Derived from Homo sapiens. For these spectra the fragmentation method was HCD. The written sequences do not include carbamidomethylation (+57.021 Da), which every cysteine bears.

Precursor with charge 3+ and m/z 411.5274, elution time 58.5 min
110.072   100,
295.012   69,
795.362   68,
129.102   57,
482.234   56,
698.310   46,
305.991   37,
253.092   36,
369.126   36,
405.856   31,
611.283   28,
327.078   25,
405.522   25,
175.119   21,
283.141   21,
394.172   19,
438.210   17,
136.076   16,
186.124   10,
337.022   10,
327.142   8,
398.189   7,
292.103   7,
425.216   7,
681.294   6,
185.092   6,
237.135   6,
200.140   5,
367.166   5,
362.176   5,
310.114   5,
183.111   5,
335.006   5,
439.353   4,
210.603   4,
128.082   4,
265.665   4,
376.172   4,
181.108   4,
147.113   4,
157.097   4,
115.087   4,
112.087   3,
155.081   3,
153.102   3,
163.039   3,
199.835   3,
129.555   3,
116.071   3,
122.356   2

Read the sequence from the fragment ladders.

The 3+ precursor ion, m/z 411.5274, has neutral mass 1231.560 Da.

y series | from C-terminus | start H2O + H+ (19.018):
y1 175.119: +156.101 = R
y3 425.216: +250.097 = tentatively S + Y, order unknown
y4 482.234: +57.018 = G
y5 611.283: +129.049 = E
y6 698.310: +87.027 = S
y7 795.362: +97.052 = P
Beyond the last y ion, up to the whole peptide (MH+): 437.21 = a gap of unknown composition

From the N-terminus, the b series, with one proton (1.007) as its origin:
b2 253.092: +252.085 = tentatively D + H, order unknown
b3 310.114: +57.022 = G
b4 438.210: +128.096 = K

Reading, N- to C-terminus: <gap 252.085>GKPSEG<gap 250.097>R (unresolved stretches are given as masses).

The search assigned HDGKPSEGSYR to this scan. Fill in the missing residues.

The gap of 252.085 is HD, calculated 252.086.
The gap of 250.097 is SY, calculated 250.095.
Its calculated mass is 1231.558 Da, and the precursor gives 1231.560.

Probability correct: 0.99
Marked peaks:
- 110.072: Imm-H
- 112.087: Imm-R-NH3
- 136.076: Imm-Y
- 157.097: internal-PS-CO
- 175.119: y(1)+
- 185.092: internal-PS
- 186.124: internal-GK
- 210.603: b(4)-H2O++
- 253.092: b(2)+
- 292.103: b(3)-H2O+
- 310.114: b(3)+
- 367.166: b(7)-H2O++
- 376.172: b(7)++
- 398.189: y(7)++
- 405.522: p-H2O+++
- 405.856: p-NH3+++
- 425.216: y(3)+
- 438.210: b(4)+
- 482.234: y(4)+
- 611.283: y(5)+
- 698.310: y(6)+
- 795.362: y(7)+